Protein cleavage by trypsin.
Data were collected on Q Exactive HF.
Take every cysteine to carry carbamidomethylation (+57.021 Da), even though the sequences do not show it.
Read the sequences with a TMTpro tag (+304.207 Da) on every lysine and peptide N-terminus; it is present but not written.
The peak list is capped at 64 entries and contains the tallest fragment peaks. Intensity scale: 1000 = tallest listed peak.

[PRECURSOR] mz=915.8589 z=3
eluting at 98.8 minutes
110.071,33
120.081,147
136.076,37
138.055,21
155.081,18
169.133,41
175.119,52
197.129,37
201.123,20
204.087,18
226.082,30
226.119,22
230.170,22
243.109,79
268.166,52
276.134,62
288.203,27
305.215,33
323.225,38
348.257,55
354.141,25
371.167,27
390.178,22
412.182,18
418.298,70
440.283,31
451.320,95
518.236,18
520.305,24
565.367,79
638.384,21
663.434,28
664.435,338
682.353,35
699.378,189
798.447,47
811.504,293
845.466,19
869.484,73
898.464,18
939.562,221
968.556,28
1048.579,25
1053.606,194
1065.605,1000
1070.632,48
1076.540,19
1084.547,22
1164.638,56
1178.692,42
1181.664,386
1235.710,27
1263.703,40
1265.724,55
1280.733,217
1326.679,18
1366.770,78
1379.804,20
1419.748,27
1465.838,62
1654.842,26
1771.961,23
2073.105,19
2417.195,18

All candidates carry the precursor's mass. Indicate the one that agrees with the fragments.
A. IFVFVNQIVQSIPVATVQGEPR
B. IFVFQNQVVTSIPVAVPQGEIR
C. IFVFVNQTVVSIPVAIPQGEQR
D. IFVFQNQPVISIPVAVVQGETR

IFVFQNQVVTSIPVAVPQGEIR (B). Matched ions (b and y): 6 for A, 21 for B, 7 for C and 9 for D.

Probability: 99%
Fragment matches: 120.081 is immonium F | 169.133 is internal PV-CO | 175.119 is y1 | 197.129 is internal PV | 201.123 is internal VT | 226.119 is internal PQ | 243.109 is internal QN | 268.166 is internal PVA | 276.134 is internal FQ | 288.203 is y2 | 305.215 is intact tag | 371.167 is internal QNQ | 390.178 is internal FQN | 412.182 is internal PQGE | 418.298 is b1 | 518.236 is internal FQNQ | 565.367 is b2 | 664.435 is b3 | 682.353 is y6-NH3 | 699.378 is y6 | 798.447 is y7 | 811.504 is b4 | 869.484 is y8 | 939.562 is b5 | 968.556 is y9 | 1048.579 is y10-NH3 | 1053.606 is b6 | 1065.605 is y10 | 1164.638 is y21(2+) | 1178.692 is y11 | 1181.664 is b7 | 1263.703 is b8-NH3 | 1265.724 is y12 | 1280.733 is b8 | 1366.770 is y13 | 1379.804 is b9 | 1465.838 is y14